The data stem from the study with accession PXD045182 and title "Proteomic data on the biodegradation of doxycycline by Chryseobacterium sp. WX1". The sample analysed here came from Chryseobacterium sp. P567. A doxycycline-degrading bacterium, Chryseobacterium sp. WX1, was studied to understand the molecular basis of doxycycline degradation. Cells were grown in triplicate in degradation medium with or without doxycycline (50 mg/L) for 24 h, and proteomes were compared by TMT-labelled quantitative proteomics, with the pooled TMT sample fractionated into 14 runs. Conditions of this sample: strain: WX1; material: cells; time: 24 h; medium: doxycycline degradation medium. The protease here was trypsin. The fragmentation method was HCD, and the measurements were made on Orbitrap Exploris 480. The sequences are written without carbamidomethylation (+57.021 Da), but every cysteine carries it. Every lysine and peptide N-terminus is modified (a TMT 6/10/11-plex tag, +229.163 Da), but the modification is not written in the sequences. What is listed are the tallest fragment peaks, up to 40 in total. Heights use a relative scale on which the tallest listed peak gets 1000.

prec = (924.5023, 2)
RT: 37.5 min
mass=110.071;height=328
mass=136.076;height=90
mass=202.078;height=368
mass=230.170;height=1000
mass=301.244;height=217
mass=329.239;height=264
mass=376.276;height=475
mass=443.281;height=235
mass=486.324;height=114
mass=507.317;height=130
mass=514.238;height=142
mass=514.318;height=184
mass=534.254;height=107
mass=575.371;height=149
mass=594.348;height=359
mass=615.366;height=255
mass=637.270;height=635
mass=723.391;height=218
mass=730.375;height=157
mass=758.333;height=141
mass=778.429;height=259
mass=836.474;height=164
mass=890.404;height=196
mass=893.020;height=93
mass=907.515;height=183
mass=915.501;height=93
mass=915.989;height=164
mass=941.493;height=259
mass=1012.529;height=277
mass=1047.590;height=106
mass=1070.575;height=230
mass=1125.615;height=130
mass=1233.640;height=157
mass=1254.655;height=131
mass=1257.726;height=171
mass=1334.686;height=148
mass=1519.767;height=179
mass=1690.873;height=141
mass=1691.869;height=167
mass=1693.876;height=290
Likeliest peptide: VNATYYALESMK
Conf.: 99%
Formula: C78[13C]8H136N16[15N]2O24S | Calculated monoisotopic mass: 1846.9905 Da | Share of listed intensity explained: 65% | Bond coverage: 11 of 11 | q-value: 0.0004 | Peptide ends: one end was not made by the enzyme
Fragment assignments: 230.170 is cleaved tag | 376.276 is y1 | 594.348 is y3 | 1012.529 is b7 | 329.239 is b1 | 941.493 is b6 | 778.429 is b5 | 615.366 is b4 | 443.281 is b2 | 1070.575 is y7 | 723.391 is y4 | 301.244 is a1 | 514.318 is b3 | 907.515 is y6 | 1519.767 is y11 | 915.989 is precursor-NH3++ | 836.474 is y5 | 1233.640 is y8 | 1334.686 is y9 | 1254.655 is b9 | 507.317 is y2 | 1125.615 is b8 | 486.324 is a3 | 915.501 is precursor-H2O++ | 136.076 is immonium Y